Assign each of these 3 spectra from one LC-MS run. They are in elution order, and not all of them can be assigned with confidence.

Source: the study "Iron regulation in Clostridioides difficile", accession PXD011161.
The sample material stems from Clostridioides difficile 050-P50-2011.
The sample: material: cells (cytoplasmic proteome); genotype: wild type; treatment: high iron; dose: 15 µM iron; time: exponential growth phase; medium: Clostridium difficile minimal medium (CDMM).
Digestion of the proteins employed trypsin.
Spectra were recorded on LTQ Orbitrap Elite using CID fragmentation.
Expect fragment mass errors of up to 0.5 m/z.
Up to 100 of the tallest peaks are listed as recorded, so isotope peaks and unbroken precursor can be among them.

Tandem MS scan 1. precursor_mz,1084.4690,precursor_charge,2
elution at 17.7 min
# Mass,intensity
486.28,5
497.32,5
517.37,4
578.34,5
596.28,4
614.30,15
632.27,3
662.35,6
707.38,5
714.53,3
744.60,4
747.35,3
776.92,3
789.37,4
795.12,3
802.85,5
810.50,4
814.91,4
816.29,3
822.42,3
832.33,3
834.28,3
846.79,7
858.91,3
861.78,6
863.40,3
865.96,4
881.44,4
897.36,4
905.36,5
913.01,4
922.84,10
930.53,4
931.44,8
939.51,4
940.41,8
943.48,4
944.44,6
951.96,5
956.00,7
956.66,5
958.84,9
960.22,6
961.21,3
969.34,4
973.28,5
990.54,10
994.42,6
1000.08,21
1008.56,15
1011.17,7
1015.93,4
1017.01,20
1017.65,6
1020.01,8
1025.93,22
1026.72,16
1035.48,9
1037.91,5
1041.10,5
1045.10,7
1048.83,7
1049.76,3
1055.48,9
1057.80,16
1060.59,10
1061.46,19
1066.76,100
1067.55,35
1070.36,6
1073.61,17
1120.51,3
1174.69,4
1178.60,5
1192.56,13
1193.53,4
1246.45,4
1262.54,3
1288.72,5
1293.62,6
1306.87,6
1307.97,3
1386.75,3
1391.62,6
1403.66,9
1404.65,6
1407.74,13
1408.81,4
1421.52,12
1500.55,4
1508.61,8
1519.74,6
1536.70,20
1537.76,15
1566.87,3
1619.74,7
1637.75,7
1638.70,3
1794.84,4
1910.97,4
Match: EKTGTDENTDSKDSENQGNV [confident]
Peak assignments: b5+ (517.37), b6-H2O+ (614.30), b6+ (632.27), y7+ (747.35), y9+ (990.54), y19++ (1020.01), b19++ (1025.93), y10-NH3+ (1060.59), b10-H2O+ (1073.61), y11-H2O+ (1174.69), b11+ (1178.60), y11+ (1192.56), y11+ isotope (1193.53), b12-H2O+ (1288.72), y12+ (1293.62), b13-H2O+ (1403.66), y13+ (1407.74), y13+ isotope (1408.81), b13+ (1421.52), b14+ (1508.61), y14-NH3+ (1519.74), y14+ (1536.70), y14+ isotope (1537.76), b15-H2O+ (1619.74), b15+ (1637.75), b15+ isotope (1638.70), y18+ (1910.97)

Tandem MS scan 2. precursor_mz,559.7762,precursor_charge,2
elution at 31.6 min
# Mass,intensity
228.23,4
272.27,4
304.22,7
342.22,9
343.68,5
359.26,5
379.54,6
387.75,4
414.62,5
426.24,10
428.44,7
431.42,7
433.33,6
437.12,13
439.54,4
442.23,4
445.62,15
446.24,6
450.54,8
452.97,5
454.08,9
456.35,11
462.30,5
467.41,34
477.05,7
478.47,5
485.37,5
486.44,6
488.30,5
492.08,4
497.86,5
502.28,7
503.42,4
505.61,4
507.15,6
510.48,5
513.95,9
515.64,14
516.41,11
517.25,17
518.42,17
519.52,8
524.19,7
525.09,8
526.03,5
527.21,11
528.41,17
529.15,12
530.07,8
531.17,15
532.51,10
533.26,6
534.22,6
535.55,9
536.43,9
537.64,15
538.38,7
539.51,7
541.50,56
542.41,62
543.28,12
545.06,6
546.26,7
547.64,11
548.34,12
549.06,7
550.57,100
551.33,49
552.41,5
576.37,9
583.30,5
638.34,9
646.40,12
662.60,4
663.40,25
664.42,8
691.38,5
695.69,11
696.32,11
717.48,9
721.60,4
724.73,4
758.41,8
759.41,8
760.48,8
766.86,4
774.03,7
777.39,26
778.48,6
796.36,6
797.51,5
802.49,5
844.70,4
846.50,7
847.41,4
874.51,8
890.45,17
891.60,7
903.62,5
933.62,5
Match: LDLNSDANTR [leaning]
Peak assignments: b3+ (342.22), b4+ (456.35), prec-H2O++ (550.57), y5+ (576.37), y6+ (663.40), y6+ isotope (664.42), y7-H2O+ (759.41), y7+ (777.39), y7+ isotope (778.48), y8+ (890.45), y8+ isotope (891.60)

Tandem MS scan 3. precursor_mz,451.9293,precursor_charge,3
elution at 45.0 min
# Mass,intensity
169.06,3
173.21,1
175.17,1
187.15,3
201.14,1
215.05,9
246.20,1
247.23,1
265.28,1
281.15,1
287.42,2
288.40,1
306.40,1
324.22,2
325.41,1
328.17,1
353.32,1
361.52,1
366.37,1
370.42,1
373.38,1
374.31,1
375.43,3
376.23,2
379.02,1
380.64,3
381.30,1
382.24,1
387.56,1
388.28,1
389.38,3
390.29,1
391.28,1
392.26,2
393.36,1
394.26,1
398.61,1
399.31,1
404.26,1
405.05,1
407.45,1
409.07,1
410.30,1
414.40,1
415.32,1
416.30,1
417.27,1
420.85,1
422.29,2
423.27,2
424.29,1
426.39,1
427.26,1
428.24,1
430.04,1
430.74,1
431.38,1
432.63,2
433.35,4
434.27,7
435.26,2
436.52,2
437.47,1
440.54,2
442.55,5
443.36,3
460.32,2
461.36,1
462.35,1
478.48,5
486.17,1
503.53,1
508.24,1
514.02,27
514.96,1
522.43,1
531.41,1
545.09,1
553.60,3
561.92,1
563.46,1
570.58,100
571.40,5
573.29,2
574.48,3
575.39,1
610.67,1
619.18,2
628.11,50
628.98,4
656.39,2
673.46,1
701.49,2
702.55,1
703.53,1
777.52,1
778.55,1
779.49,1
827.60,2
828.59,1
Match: VDIAKPNLNIEK [fairly confident]
Peak assignments: a2+ (187.15), b2+ (215.05), y3+ (389.38), y3+ isotope (390.29), y8++ (478.48), y9++ (514.02), y10++ (570.58), y11++ (628.11)